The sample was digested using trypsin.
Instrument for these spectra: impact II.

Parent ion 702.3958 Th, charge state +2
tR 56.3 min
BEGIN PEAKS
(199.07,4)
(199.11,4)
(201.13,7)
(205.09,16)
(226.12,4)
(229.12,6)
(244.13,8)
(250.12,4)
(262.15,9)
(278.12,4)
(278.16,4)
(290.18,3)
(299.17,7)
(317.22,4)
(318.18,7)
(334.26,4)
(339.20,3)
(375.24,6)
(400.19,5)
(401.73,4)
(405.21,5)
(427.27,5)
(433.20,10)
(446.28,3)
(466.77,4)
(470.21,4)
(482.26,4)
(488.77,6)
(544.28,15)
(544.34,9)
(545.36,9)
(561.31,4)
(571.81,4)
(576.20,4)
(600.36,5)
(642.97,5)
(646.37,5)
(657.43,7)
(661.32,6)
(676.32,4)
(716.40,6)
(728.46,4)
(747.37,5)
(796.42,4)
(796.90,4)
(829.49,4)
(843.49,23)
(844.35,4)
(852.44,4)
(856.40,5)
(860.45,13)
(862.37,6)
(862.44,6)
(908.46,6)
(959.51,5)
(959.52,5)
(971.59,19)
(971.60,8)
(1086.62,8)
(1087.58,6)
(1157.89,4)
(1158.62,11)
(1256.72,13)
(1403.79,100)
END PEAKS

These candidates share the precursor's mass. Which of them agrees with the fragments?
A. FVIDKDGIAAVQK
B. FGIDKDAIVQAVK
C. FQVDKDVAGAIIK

B

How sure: 0.99
Fragment assignments:
1403.79  precursor
843.49  y8
971.59  y9
544.28  b10^2
1256.72  y12
860.45  b8
1158.62  b11
544.34  y5
1086.62  y10
299.17  internal VQA
318.18  b3
657.43  y6
1087.58  b10
959.52  b9
427.27  y4-18
747.37  b7
600.36  y11^2
728.46  y7
676.32  b6
317.22  y3
561.31  b5